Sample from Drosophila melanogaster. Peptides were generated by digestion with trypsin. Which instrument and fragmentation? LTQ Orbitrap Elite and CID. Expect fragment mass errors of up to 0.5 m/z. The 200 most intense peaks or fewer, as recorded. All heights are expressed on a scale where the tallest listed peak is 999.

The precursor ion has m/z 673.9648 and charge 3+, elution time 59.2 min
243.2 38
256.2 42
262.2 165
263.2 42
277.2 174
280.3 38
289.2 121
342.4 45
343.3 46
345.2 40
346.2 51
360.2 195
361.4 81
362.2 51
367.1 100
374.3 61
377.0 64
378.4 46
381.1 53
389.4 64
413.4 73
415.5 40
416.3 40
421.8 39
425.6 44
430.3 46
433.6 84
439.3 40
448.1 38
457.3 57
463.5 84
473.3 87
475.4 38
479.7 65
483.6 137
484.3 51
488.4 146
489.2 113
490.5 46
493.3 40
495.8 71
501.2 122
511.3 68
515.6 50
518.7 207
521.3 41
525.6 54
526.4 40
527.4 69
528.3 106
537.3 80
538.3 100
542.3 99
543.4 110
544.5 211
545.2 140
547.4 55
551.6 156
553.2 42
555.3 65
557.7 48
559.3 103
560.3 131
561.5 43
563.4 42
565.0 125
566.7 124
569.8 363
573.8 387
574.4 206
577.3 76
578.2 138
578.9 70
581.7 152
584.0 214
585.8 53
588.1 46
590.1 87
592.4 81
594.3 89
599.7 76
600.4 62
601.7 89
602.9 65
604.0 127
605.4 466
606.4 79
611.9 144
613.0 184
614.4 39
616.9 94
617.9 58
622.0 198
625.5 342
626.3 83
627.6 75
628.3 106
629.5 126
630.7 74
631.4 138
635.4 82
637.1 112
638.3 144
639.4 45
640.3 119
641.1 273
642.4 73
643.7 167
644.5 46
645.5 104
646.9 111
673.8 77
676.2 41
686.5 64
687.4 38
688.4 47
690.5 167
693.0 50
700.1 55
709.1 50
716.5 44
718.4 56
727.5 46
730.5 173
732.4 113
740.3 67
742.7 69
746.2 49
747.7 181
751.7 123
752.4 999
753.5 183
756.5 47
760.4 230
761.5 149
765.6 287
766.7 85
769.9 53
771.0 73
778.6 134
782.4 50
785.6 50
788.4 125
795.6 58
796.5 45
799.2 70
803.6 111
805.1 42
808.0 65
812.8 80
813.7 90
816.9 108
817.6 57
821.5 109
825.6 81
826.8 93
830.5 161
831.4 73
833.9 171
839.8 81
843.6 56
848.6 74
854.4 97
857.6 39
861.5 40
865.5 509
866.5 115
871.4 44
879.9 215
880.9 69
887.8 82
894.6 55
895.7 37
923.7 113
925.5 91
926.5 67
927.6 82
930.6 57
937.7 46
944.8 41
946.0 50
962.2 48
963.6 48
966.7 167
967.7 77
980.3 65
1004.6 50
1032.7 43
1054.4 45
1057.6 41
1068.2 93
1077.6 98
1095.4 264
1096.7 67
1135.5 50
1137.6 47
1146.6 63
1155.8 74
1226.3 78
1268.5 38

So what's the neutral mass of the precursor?
2018.873 Da, obtained as 3 × (m/z − 1.00728).

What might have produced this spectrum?
C[Carbamidomethyl]QALASFM[Oxidation]ETLM[Oxidation]DEVSR [0.99]

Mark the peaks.
262.2: y2
605.4: y5
752.4: y6
865.5: y7
966.7: y8
622.0: y10²⁺
289.2: b2
360.2: b3
473.3: b4
544.5: b5
631.4: b6
778.6: b7
925.5: b8
463.5: b8²⁺
830.5: b14²⁺
879.9: b15²⁺
923.7: b16²⁺
760.4: b7-H2O
606.4: y5 13C
753.5: y6 13C
926.5: b8 13C
967.7: y8 13C

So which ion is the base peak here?
Assignment for m/z 752.4: y6, i.e. the last 6 residues (MDEVSR), charge 1+.

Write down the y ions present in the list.
y2, y5, y6, y7, y8 and y10.

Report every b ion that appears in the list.
b2, b3, b4, b5, b6, b7, b8, b14, b15 and b16.